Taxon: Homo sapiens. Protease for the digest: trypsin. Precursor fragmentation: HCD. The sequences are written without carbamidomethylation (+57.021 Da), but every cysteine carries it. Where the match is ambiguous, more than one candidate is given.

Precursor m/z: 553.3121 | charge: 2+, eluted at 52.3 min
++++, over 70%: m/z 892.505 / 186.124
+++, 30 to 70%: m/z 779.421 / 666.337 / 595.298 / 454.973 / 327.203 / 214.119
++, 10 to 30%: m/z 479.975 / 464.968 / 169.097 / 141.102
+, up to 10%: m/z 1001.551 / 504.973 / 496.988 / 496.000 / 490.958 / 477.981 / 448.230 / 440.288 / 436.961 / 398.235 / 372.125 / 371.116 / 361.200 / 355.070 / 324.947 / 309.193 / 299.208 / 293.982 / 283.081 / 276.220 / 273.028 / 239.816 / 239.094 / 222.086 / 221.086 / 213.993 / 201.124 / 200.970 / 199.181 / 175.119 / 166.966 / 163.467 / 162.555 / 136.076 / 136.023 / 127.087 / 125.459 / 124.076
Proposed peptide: NVLLAFSWR
P(correct): 99%
Not ruled out: nothing close
Modifications: none
Formula: C53H80N14O12
Explained intensity: 69%
Ions assigned: 175.119: y1 +R, 361.200: y2 +W, 448.230: y3 +S, 595.298: y4 +F, 666.337: y5 +A, 779.421: y6 +L, 892.505: y7 +L, 214.119: b2 +NV, 327.203: b3 +L, 440.288: b4 +L, 309.193: b3-18, 186.124: a2, 299.208: a3